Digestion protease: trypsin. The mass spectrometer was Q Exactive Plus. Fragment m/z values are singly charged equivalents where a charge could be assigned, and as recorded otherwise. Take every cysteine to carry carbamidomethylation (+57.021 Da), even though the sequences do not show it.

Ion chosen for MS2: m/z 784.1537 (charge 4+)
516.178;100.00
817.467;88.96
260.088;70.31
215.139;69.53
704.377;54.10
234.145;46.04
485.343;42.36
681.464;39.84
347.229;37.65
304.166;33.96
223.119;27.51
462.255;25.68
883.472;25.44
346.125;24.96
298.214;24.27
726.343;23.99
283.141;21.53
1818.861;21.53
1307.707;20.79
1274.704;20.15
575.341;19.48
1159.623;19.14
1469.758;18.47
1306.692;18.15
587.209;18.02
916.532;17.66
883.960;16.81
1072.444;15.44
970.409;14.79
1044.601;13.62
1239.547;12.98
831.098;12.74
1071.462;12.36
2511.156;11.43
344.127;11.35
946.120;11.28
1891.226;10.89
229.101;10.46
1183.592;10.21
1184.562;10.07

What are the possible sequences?
ALLTEDPEVERDPAKYFDQVIEIDLSK
Confidence: almost certain

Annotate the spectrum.
215.139 is internal LT | 223.119 is y4-17^2 | 234.145 is y2 | 298.214 is b3 | 346.125 is internal TED | 347.229 is y3 | 462.255 is y4 | 575.341 is y5 | 704.377 is y6 | 726.343 is internal PEVERD | 817.467 is y7 | 831.098 is y21^3 | 883.472 is y15^2 | 916.532 is y8 | 1044.601 is y9 | 1159.623 is y10 | 1306.692 is y11 | 1469.758 is y12

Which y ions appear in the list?
y2, y3, y4, y5, y6, y7, y8, y9, y10, y11, y12, y15 and y21.

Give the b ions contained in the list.
b3.